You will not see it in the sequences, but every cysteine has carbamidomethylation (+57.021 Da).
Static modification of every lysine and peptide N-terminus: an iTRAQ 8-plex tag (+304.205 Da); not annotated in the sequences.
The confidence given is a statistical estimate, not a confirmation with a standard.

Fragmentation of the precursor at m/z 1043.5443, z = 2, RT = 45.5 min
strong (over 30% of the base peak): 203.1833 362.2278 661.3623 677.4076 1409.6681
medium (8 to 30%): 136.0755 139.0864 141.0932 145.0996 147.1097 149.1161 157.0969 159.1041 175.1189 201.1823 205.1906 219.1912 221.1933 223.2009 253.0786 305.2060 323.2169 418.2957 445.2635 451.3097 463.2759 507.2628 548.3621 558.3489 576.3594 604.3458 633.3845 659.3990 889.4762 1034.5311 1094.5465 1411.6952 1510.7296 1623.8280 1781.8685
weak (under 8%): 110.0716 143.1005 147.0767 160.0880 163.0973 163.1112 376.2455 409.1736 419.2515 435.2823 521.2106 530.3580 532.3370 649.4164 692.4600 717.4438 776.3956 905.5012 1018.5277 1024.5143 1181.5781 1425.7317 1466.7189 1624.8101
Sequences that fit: {"GTLTPMYELDGTQLSR": 0.99}
Modified residues: only the fixed ones
Chemical formula: C83[13C]7H148N23[15N]O30S
Theoretical neutral mass: 2085.0719 Da
Intensity explained: 52%
Bond coverage: 11 of 15
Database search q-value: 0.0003
Source protein: Adenosine deaminase (C7M84_016424, A0A3R7LX68)
Residues: 59-74
Measured neutral mass: 2085.074 Da
Ions assigned: 136.0755 immonium Y, 175.1189 y1, 362.2278 b1, 435.2823 a2, 445.2635 b2-H2O, 463.2759 b2, 548.3621 a3, 558.3489 b3-H2O, 576.3594 b3, 604.3458 y5, 649.4164 a4, 659.3990 b4-H2O, 661.3623 y6, 677.4076 b4, 776.3956 y7, 889.4762 y8, 905.5012 b6, 1018.5277 y9, 1034.5311 prec-H2O²⁺, 1181.5781 y10, 1409.6681 y12, 1425.7317 b10, 1510.7296 y13, 1623.8280 y14

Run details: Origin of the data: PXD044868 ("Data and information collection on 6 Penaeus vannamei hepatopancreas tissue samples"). This sample is of Penaeus vannamei origin. The sample was digested using trypsin. Which instrument? Q Exactive HF.